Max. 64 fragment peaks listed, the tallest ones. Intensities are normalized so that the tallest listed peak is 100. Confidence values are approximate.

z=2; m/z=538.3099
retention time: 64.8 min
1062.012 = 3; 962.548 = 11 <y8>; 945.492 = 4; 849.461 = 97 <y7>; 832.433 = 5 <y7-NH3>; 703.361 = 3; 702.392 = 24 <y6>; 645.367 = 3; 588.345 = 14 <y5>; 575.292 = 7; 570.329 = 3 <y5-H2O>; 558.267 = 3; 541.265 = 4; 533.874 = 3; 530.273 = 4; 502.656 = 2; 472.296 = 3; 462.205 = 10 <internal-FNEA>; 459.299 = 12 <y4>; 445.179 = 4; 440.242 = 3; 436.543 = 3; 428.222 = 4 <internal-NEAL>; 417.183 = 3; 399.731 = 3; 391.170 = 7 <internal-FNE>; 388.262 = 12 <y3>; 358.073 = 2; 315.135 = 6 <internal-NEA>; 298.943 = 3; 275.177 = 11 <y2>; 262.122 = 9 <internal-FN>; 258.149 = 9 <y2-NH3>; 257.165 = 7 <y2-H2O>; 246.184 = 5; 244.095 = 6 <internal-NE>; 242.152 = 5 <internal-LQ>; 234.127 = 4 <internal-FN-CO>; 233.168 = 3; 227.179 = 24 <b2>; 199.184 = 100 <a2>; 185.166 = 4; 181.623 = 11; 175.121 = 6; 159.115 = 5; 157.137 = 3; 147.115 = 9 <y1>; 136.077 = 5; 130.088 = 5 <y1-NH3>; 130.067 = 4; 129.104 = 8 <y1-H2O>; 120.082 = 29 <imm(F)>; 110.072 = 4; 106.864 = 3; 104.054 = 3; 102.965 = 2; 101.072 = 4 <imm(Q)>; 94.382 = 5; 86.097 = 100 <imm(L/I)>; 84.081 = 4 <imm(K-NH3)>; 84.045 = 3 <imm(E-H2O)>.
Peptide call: LIFNEALQK - near certain, 99%
PTMs: none; Molecular formula: C50H82N12O14; Calculated monoisotopic mass: 1074.6073 Da; Share of listed intensity explained: 82%; Bond coverage: 8 of 8

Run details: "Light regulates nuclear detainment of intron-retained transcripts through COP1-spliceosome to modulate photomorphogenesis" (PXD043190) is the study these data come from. The sample was taken from Arabidopsis thaliana. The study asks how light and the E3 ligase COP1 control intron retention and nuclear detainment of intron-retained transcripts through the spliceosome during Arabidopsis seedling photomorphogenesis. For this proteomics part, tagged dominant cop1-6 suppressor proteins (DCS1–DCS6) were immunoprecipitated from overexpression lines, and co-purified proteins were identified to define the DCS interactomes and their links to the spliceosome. Sample details: genotype: DCS3 overexpression (HA tag); treatment: immunoprecipitation bait DCS3 (HA tag). The proteins had been digested by trypsin. Acquisition details: instrument Orbitrap Fusion, fragmentation HCD.